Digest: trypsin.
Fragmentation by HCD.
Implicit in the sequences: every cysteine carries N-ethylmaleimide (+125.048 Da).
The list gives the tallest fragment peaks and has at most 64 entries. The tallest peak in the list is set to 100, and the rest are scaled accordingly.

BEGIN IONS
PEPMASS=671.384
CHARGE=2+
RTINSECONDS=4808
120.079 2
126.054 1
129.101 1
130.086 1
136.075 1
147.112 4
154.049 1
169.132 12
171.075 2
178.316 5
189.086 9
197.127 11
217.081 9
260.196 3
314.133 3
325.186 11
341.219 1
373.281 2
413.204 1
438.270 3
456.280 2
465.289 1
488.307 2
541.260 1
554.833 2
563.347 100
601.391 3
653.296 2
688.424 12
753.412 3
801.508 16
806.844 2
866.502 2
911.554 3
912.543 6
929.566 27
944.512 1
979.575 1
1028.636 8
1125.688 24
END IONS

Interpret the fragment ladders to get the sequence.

Precursor at m/z 671.384 and 2+, hence neutral mass 1340.753 Da.

Series: y; read from: C-terminus; start: water plus a proton (19.018):
y1 147.112: +128.094 = K
y2 260.196: +113.084 = L/I
y3 373.281: +113.085 = L/I
y4 488.307: +115.026 = D
y5 601.391: +113.084 = L/I
y6 688.424: +87.033 = S
y7 801.508: +113.084 = L/I
y8 929.566: +128.058 = Q
y9 1028.636: +99.070 = V
y10 1125.688: +97.052 = P
From the last y ion to the whole peptide (MH+): 216.07 = a mass that would fit D + T, or E + S

b-ion ladder, read starting at the N-terminus, from a single proton (1.007):
b2 217.081: +216.074 = a mass that would fit D + T, or E + S
b3 314.133: +97.052 = P
b4 413.204: +99.071 = V
b5 541.260: +128.056 = Q

Combined: <gap 216.074>PVQLSLDLLK. These steps give only the mass of each gap. Leu and Ile weigh the same, so both are written L.

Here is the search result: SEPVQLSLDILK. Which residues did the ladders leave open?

SE weighs 216.075, for the gap of 216.074.
Its calculated mass is 1340.755 Da, and the precursor gives 1340.753.

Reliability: firm
Matched peaks:
129.101	y1-H2O+
130.086	y1-NH3+
147.112	y1+
169.132	internal PV-CO
189.086	a2+
197.127	internal PV
217.081	b2+
260.196	y2+
314.133	b3+
325.186	internal PVQ
341.219	internal VQL
373.281	y3+
413.204	b4+
438.270	internal PVQL
456.280	y8-H2O++
465.289	y8++
488.307	y4+
541.260	b5+
554.833	y10-NH3++
563.347	y10++
601.391	y5+
688.424	y6+
801.508	y7+
911.554	y8-H2O+
912.543	y8-NH3+
929.566	y8+
1028.636	y9+
1125.688	y10+